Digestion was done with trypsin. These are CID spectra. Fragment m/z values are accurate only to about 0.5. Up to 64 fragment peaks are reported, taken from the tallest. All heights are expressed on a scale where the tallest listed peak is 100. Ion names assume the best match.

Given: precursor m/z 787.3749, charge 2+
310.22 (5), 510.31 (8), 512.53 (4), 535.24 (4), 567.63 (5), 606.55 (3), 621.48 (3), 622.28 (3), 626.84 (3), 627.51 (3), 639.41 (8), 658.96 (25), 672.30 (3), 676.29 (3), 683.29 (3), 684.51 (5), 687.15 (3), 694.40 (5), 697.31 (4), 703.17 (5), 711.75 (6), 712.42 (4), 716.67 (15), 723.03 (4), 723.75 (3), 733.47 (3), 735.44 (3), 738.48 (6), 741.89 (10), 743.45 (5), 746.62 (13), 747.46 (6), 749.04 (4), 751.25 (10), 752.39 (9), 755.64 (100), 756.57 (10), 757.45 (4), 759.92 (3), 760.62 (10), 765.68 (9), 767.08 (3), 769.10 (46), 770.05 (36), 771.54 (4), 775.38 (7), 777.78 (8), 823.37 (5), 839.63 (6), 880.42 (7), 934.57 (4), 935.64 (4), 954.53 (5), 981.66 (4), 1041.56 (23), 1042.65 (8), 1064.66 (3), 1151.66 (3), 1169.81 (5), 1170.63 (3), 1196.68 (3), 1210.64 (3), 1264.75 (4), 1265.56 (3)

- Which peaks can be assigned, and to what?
  y2 +YK (310.22) | y4 +SL (510.31) | y5 +E (639.41) | y6 +V (738.48) | y7 +T (839.63) | y8 +D (954.53) | y9 +S (1041.56) | y11^2+ +M(ox)K (658.96) | y12^2+ +D (716.67) | b7 (735.44) | b10 +TVE (1064.66) | b12 +SL (1264.75) | y5-17 (622.28) | y9 isotope (1042.65) | b12 isotope (1265.56)

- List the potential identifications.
  AADM(ox)KSDTVESLYK [secure, 99%]

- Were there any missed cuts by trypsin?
  Missed after K5; count 1.

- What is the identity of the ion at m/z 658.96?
  m/z 658.96 corresponds to y11^2+, i.e. the last 11 residues (MKSDTVESLYK), charge 2+.

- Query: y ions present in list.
  y2, y4, y5, y6, y7, y8, y9, y11 and y12.

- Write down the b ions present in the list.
  b7, b10 and b12.